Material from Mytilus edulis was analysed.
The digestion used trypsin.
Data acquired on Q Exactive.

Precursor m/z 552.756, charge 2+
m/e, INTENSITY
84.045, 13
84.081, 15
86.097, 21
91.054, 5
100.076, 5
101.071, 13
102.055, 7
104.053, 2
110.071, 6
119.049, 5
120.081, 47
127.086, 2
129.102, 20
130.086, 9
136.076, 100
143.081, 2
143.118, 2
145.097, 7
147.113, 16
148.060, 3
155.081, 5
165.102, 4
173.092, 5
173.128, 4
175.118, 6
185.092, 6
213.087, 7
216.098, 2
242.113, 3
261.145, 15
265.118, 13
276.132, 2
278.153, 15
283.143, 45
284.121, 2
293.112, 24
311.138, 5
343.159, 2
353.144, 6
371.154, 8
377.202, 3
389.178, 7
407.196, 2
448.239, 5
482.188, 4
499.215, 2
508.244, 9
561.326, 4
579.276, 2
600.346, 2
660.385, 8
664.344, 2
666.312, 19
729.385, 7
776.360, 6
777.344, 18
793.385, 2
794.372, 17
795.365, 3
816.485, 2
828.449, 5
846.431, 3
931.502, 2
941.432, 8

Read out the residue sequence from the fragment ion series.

The neutral mass is 1103.497 Da for the 2+ precursor at m/z 552.756.

y ladder as read from the C-terminus, with water plus a proton (19.018) as the base:
y1 147.113: +128.095 = K
y2 278.153: +131.040 = M
y3 407.196: +129.043 = E
y4 508.244: +101.048 = T
y5 579.276: +71.032 = A
y6 666.312: +87.036 = S
y7 794.372: +128.060 = Q
y8 941.432: +147.060 = F
What is left from the last y ion to MH+: 163.07 = Y

The matched peptide reads YFQSATEMK and has a calculated mass of 1103.496 Da.

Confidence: very high
Peaks accounted for: imm(E-18) = 84.045 | imm(K-17) = 84.081 | imm(Q) = 101.071 | imm(E) = 102.055 | imm(M) = 104.053 | imm(F) = 120.081 | y1-18 = 129.102 | y1-17 = 130.086 | imm(Y) = 136.076 | AT-28 internal = 145.097 | y1 = 147.113 | AT-18 internal = 155.081 | AT internal = 173.092 | QS internal = 216.098 | FQ internal = 276.132 | y2 = 278.153 | a2 = 283.143 | b2 = 311.138 | y3 = 407.196 | y4 = 508.244 | y5 = 579.276 | y6 = 666.312 | y7-18 = 776.360 | y7-17 = 777.344 | y7 = 794.372 | y8 = 941.432